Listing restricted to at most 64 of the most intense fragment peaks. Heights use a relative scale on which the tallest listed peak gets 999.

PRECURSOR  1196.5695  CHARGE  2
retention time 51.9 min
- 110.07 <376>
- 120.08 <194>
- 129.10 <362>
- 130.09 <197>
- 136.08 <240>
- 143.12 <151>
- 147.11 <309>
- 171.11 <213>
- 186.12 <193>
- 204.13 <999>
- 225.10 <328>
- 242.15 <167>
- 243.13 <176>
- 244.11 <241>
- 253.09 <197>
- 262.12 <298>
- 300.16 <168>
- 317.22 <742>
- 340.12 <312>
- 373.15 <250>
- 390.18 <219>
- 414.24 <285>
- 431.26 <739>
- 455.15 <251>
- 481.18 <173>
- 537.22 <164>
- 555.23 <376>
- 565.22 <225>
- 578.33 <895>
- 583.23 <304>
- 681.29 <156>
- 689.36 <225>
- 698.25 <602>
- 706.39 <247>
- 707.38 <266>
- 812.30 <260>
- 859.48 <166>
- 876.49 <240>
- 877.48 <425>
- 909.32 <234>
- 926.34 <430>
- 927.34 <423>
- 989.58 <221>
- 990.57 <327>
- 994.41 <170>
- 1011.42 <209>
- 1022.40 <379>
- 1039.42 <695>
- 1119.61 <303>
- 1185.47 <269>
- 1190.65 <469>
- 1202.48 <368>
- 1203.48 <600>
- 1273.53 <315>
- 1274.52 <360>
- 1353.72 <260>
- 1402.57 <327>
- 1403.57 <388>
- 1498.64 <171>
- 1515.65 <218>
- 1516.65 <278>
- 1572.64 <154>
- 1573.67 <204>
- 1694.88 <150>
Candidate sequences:
1. GWDSHDNNLYAELGLQ(deam)FNLGK | medium
Precursor neutral mass: 2391.124 Da
Peaks accounted for: 147.11 [y1+], 204.13 [y2+], 317.22 [y3+], 431.26 [y4+], 578.33 [y5+], 707.38 [y6+], 877.48 [y8+], 990.57 [y9+], 1119.61 [y10+], 1190.65 [y11+], 1353.72 [y12+], 1694.88 [y15+], 244.11 [b2+], 583.23 [b5+], 698.25 [b6+], 812.30 [b7+], 926.34 [b8+], 1039.42 [b9+], 1202.48 [b10+], 1273.53 [b11+], 1402.57 [b12+], 1515.65 [b13+], 129.10 [y1-H2O+], 130.09 [y1-NH3+], 186.12 [y2-H2O+], 414.24 [y4-NH3+], 565.22 [b5-H2O+], 909.32 [b8-NH3+], 1022.40 [b9-NH3+], 1185.47 [b10-NH3+], 1498.64 [b13-NH3+], 555.23 [a5+], 1011.42 [a9+], 143.12 [int LG-CO], 171.11 [int LG], 225.10 [int SH], 243.13 [int EL], 253.09 [int HD], 262.12 [int FN], 300.16 [int ELG], 340.12 [int DSH], 455.15 [int DSHD], 481.18 [int HDNN], 110.07 [immonium H], 120.08 [immonium F], 136.08 [immonium Y], 1274.52 [b11+ M+1], 1403.57 [b12+ M+1], 1516.65 [b13+ M+1]

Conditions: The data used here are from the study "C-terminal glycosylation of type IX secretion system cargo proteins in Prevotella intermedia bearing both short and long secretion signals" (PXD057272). The material is from Prevotella intermedia ATCC 25611 = DSM 20706. Sample details: strain: ATCC 25611; medium: brain-heart infusion and tryptic soy broth with hemin, vitamin K and cysteine; time: 24 h growth. The digestion used trypsin. The measurements were made on Orbitrap Fusion Lumos.